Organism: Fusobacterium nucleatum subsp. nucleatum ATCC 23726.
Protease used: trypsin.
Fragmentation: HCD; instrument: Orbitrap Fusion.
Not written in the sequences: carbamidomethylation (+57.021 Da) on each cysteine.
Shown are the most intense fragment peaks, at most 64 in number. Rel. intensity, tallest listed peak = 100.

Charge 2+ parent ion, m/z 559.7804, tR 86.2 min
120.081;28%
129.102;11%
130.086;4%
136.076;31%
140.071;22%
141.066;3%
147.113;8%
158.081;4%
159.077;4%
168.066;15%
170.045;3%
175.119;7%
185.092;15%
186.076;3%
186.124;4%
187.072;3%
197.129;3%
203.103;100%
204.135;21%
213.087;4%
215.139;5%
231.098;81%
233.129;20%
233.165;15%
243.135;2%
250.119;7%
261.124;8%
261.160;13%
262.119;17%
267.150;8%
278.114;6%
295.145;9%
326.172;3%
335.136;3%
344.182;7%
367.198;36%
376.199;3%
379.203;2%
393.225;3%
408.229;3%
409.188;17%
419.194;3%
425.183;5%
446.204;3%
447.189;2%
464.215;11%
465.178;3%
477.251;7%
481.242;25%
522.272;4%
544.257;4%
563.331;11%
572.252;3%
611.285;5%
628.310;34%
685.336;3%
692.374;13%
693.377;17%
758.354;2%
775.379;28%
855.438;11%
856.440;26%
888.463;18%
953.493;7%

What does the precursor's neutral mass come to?
1117.546 Da = 2 × (m/z − 1.00728).

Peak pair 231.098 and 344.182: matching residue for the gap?
The observed gap, 113.084, agrees with the residue mass of leucine or isoleucine (L/I), 113.084.

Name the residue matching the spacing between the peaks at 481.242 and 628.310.
It works out to 147.068, which fits phenylalanine (F) (residue mass 147.068).

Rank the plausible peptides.
TELFFNYGK (99%)

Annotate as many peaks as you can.
- y1, 147.113
- y2, 204.135
- y3, 367.198
- y4, 481.242
- y5, 628.310
- y6, 775.379
- y7, 888.463
- b2, 231.098
- b3, 344.182
- y1-18, 129.102
- y1-17, 130.086
- y2-18, 186.124
- y4-17, 464.215
- y5-17, 611.285
- y6-17, 758.354
- b2-18, 213.087
- b3-18, 326.172
- a2, 203.103
- EL-28 internal, 215.139
- LF-28 internal, 233.165
- EL internal, 243.135
- NY-28 internal, 250.119
- LF internal, 261.160
- FN internal, 262.119
- FF-28 internal, 267.150
- NY internal, 278.114
- FF internal, 295.145
- NYG internal, 335.136
- LFF internal, 408.229
- FFN internal, 409.188
- FNY internal, 425.183
- LFFN internal, 522.272
- FFNY internal, 572.252
- imm. F, 120.081
- imm. Y, 136.076
Likely interfering peptide: YPYEGIFAR (2+, m/z 558.28): y1 175.119, b2 261.124, y3 393.225, y5 563.331, y6 692.374, y7 855.438